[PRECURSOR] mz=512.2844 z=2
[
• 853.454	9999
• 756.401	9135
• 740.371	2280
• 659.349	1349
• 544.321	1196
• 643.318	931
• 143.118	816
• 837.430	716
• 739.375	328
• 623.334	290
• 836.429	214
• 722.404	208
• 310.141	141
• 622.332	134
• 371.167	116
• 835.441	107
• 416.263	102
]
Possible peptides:
1. GIPPDQQRL (confident)
Formula: C44H74N14O14 | Precursor mass error: +3.3 ppm | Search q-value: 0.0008 | Order not shown by the fragments: G1-I2, Q7-L9
Fragment assignments: 143.118 (a2), 310.141 (internal PPD), 416.263 (y3), 544.321 (y4), 659.349 (y5), 739.375 (y6-NH3), 756.401 (y6), 835.441 (y7-H2O), 836.429 (y7-NH3), 853.454 (y7)

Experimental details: Species: Homo sapiens. The sample: run type: fraction series; strain: SK-N-MC expressing HLA-A*02:01; material: cells; health: Ewing sarcoma; treatment: untreated; extract: HLA class I peptides (bb7.2 immunoprecipitation); fraction: 1. Digestion: none; peptides measured without protease treatment. Instrument | Orbitrap Fusion.